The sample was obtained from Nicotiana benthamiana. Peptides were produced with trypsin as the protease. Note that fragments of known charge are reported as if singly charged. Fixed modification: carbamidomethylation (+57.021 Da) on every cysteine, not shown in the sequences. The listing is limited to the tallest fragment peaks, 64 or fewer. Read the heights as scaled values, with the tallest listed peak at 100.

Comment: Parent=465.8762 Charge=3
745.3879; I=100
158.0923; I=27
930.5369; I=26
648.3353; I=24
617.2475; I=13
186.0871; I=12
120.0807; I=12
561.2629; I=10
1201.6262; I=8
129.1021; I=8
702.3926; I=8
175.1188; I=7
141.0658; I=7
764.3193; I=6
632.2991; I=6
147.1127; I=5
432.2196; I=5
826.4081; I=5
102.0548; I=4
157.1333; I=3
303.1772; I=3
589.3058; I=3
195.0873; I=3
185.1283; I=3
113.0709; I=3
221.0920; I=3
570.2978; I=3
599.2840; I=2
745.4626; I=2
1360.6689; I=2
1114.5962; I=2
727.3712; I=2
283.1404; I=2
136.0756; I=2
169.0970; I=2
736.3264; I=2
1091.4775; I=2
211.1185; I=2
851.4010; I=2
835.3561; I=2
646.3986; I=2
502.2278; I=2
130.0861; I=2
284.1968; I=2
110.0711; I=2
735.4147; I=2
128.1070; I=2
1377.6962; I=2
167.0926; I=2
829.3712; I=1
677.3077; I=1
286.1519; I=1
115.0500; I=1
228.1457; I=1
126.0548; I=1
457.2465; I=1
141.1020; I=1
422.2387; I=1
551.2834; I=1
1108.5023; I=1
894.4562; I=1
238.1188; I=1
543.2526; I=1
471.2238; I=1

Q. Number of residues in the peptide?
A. The peptide has 11 residues.

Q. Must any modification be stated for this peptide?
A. The answer is no.

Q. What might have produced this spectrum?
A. SREEDFAEEQR (prob. 99%)

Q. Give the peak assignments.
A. 102.05 -> Imm-E, 120.08 -> Imm-F, 158.09 -> y1-17, 175.12 -> y1, 286.15 -> y2-17, 303.18 -> y2, 432.22 -> y3, 502.23 -> b4, 543.25 -> y4-18, 561.26 -> y4, 617.25 -> b5, 632.30 -> y5, 736.33 -> a6, 764.32 -> b6, 835.36 -> b7

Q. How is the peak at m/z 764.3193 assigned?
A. You are looking at b6 at m/z 764.3193, which corresponds to the first 6 residues (SREEDF), charge 1+.

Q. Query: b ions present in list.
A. b4, b5, b6 and b7.

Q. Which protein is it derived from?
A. RNA helicase (LOC104238888, A0A1U7XYS9, Nicotiana sylvestris), residues 232 to 242; number of other genes with the same peptide: 1.